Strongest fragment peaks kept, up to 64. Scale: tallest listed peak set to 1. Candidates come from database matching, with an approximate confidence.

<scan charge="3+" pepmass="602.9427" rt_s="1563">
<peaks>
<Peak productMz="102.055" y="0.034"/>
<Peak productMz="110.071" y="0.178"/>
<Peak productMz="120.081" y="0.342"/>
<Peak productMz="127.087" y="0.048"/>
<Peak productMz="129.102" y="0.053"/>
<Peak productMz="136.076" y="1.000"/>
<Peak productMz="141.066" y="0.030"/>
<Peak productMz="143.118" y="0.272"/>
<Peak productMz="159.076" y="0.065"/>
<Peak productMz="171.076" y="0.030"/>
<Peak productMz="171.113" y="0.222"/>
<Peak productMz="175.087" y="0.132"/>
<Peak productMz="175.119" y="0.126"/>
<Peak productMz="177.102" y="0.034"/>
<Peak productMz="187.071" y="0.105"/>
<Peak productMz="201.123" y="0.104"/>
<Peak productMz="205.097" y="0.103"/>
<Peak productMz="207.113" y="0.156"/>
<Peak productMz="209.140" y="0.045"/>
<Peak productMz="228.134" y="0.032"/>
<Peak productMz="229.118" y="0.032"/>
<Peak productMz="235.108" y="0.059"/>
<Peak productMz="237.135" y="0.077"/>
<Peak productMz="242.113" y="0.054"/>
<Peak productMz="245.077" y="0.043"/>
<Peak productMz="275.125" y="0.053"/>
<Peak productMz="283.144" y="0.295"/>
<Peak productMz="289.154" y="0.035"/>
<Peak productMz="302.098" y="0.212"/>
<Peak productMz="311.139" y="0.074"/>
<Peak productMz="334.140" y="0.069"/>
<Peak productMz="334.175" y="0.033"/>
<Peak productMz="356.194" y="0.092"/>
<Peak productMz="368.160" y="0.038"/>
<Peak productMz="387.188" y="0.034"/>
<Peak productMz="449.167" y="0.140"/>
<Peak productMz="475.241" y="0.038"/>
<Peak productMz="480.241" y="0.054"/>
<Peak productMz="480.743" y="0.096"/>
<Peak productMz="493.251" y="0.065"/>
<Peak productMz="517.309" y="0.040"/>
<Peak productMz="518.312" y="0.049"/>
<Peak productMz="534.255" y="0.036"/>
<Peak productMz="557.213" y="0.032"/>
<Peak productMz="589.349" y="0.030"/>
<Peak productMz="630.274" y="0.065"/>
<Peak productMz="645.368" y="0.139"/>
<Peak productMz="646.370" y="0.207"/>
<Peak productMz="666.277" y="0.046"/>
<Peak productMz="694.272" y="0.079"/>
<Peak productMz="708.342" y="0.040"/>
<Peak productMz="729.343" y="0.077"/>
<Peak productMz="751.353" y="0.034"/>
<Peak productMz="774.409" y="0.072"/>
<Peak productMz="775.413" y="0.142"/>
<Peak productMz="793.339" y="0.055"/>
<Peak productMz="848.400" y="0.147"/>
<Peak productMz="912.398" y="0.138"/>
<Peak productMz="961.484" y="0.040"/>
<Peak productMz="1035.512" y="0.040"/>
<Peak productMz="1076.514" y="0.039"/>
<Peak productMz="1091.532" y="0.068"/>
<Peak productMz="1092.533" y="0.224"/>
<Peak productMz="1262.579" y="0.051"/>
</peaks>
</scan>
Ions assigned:
ion	m/z
y3	356.194
y4	493.251
y6	708.342
y8	912.398
b2	171.113
b3	334.175
y1-H2O	102.055
y2-H2O	201.123
y4-H2O	475.241
y8-CH4SO	848.400
y9-CH4SO	961.484
y10-CH4SO	1076.514
y12-CH4SO	1262.579
a2	143.118
int(GED)	302.098
int(FGE)	334.140
int(YFG)	368.160
int(FGED)	449.167
immonium H	110.071
immonium F	120.081
immonium Y	136.076
Peptide candidates:
  VAYFGEDIGM(+15.99)NTHHVT | strong
Modifications: oxidation on M10
Molecular formula: C79H115N21O26S
Matched intensity: 50%
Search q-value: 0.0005
Specificity: one end was not made by the enzyme

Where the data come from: Sampled organism(s): Scylla paramamosain. Enzymatic digestion was performed using trypsin. Mass spectrometer: Orbitrap Fusion Lumos. Fragmentation method: HCD.